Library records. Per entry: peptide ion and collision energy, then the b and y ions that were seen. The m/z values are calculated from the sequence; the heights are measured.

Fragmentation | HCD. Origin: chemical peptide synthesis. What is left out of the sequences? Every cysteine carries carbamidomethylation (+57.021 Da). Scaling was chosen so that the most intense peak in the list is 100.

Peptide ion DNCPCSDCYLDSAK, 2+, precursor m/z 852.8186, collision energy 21
147.113 4 y1
218.150 4 y2
230.077 11 b2
305.182 10 y3
390.108 76 b3
420.209 14 y4
487.161 2 b4
533.293 7 y5
609.742 1 y10^2+
647.191 4 b5
658.268 58 y11^2+
696.356 5 y6
734.223 2 b6
738.284 99 y12^2+
795.305 3 y13^2+
849.250 2 b7
856.387 8 y7
971.414 9 y8
1009.281 1 b8
1058.446 13 y9
1172.344 2 b9
1218.477 6 y10
1285.428 3 b10
1315.529 100 y11
1400.455 2 b11
1475.560 2 y12
1487.487 1 b12
1558.524 1 b13
1589.603 1 y13

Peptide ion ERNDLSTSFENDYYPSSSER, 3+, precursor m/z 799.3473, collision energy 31
175.119 6 y1
304.162 1 y2
331.659 20 y6^2+
391.194 1 y3
400.194 2 b3
413.190 5 y7^2+
452.212 1 b8^2+
478.226 4 y4
515.221 4 b4
525.746 1 b9^2+
552.236 1 y9^2+
565.258 11 y5
590.267 2 b10^2+
628.305 8 b5
647.289 1 b11^2+
662.310 100 y6
704.802 6 b12^2+
715.337 8 b6
786.334 1 b13^2+
816.385 9 b7
825.374 34 y7
903.417 14 b8
988.437 16 y8
1050.485 9 b9
1103.464 7 y9
1179.528 8 b10
1217.507 7 y10
1293.571 1 b11
1346.550 2 y11
1408.598 11 b12
1571.661 3 b13
1734.724 1 b14

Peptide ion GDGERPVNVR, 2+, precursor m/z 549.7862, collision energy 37
173.056 4 b2
175.119 28 y1
230.077 5 b3
274.187 3 y2
292.679 3 y5^2+
370.730 15 y6^2+
388.230 3 y3
413.196 2 b8^2+
435.251 1 y7^2+
463.762 100 y8^2+
487.299 2 y4
515.221 7 b5
584.352 49 y5
711.342 6 b7
825.385 14 b8
924.453 4 b9

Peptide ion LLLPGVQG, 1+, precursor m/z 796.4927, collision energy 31
204.098 9 y2
227.175 7 b2
303.166 3 y3
340.259 3 b3
457.241 100 y5
494.334 1 b5
570.325 10 y6
593.402 4 b6

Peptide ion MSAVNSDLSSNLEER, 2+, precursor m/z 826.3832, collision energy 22
175.119 6 y1
290.117 26 b3
389.185 25 b4
433.204 11 y3
503.228 12 b5
660.331 7 y5
717.347 9 y13^2+
747.363 27 y6
818.371 23 b8
834.395 66 y7
947.479 26 y8
1062.506 32 y9
1149.538 52 y10
1263.581 100 y11

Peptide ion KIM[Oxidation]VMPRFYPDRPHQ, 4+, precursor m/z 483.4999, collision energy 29
147.076 89 y1
242.186 5 b2
269.148 12 y4^2+
284.135 6 y2
375.188 4 y6^2+
381.188 5 y3
436.746 2 b7^2+
481.903 2 y11^3+
488.290 5 b4
510.280 2 b8^2+
514.926 3 y12^3+
517.604 4 b12^3+
537.289 5 y4
549.955 5 b13^3+
563.938 20 y13^3+
591.812 5 b9^2+
595.641 100 b14^3+
601.633 38 y14^3+
656.831 13 y10^2+
697.852 8 b11^2+
722.351 16 y11^2+
749.369 7 y6
771.885 23 y12^2+
845.403 7 y13^2+

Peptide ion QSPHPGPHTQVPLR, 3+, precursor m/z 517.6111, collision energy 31
175.119 9 y1
193.132 1 y3^2+
216.098 5 b2
357.219 1 y6^2+
385.256 16 y3
425.748 4 y7^2+
450.210 1 b4
474.275 10 y8^2+
484.324 10 y4
502.785 6 y9^2+
551.312 100 y10^2+
612.383 9 y5
619.841 4 y11^2+
668.368 17 y12^2+
711.884 2 y13^2+
713.430 17 y6
850.489 3 y7
947.542 2 y8
1004.564 3 y9
1101.616 13 y10

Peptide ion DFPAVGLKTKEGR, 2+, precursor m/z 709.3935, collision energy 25
175.119 4 y1
232.140 8 y2
263.103 3 b2
360.155 5 b3
361.183 1 y3
431.193 7 b4
444.767 2 y8^2+
489.278 2 y4
494.301 4 y9^2+
530.261 5 b5
578.346 100 y11^2+
587.282 2 b6
590.326 6 y5
651.880 47 y12^2+
700.366 20 b7
718.421 6 y6
828.461 1 b8
831.505 3 y7
888.526 21 y8
987.595 4 y9
1057.604 1 b10
1058.632 4 y10
1155.684 6 y11
1186.647 4 b11

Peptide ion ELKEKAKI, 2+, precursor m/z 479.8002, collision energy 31
132.102 25 y1
243.134 8 b2
260.197 35 y2
331.234 15 y3
358.737 66 y6^2+
414.253 100 b7^2+
415.279 37 y7^2+
459.329 26 y4
500.271 9 b4
588.372 52 y5
699.404 13 b6
716.466 83 y6
827.499 34 b7

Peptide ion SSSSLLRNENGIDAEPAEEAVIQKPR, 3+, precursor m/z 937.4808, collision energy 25
175.119 2 y1
272.172 14 y2
400.267 9 y3
406.261 2 y7^2+
470.782 4 y8^2+
528.325 12 y4
535.304 4 y9^2+
573.281 6 b11^2+
619.349 100 y11^2+
629.823 6 b12^2+
641.409 17 y5
683.870 4 y12^2+
687.336 20 b13^2+
719.388 11 y13^2+
722.855 11 b14^2+
731.405 5 b7
740.478 11 y6
776.902 8 y14^2+
787.376 15 b15^2+
811.515 13 y7
845.448 3 b8
871.421 6 b17^2+
935.943 3 b18^2+
940.557 16 y8
974.490 5 b9
1000.464 5 b19^2+
1035.982 5 b20^2+
1069.600 9 y9
1085.517 6 b21^2+
1088.533 5 b10
1140.637 6 y10
1145.555 7 b11
1237.690 65 y11
1258.639 10 b12
1366.733 5 y12
1373.666 8 b13
1437.770 3 y13
1444.703 5 b14
1552.797 3 y14
1573.745 34 b15

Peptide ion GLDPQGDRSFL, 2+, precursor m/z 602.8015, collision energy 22
132.102 2 y1
171.113 7 b2
279.170 2 y2
286.140 14 b3
366.202 1 y3
383.193 1 b4
411.709 1 y7^2+
460.235 100 y8^2+
463.720 1 b9^2+
511.251 3 b5
517.749 32 y9^2+
522.303 1 y4
537.254 14 b10^2+
568.273 1 b6
574.291 1 y10^2+
637.330 1 y5
683.299 1 b7
694.352 8 y6
822.410 3 y7
839.401 1 b8
919.463 25 y8
926.433 2 b9
1034.490 9 y9
1073.501 2 b10

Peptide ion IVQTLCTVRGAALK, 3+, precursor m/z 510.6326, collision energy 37
147.113 98 y1
213.160 43 b2
230.150 5 y5^2+
260.197 31 y2
331.234 14 y3
341.218 7 b3
402.271 2 y4
408.259 10 y8^2+
459.293 12 y5
488.274 38 y9^2+
544.816 33 y10^2+
595.340 63 y11^2+
615.394 18 y6
659.369 30 y12^2+
708.903 12 y13^2+
714.462 16 y7
815.510 49 y8
975.540 100 y9
1071.598 5 b9
1088.625 58 y10
1189.672 36 y11

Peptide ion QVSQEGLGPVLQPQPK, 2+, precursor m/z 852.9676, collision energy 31
147.113 17 y1
228.134 24 b2
244.166 70 y2
315.166 20 b3
372.224 4 y3
443.225 3 b4
453.774 4 y8^2+
469.277 100 y4
572.267 13 b5
597.336 13 y5
629.289 6 b6
710.420 21 y6
742.373 4 b7
799.394 5 b8
906.541 48 y8
963.562 99 y9
1076.646 14 y10
1133.668 49 y11
1262.710 18 y12
1477.801 22 y14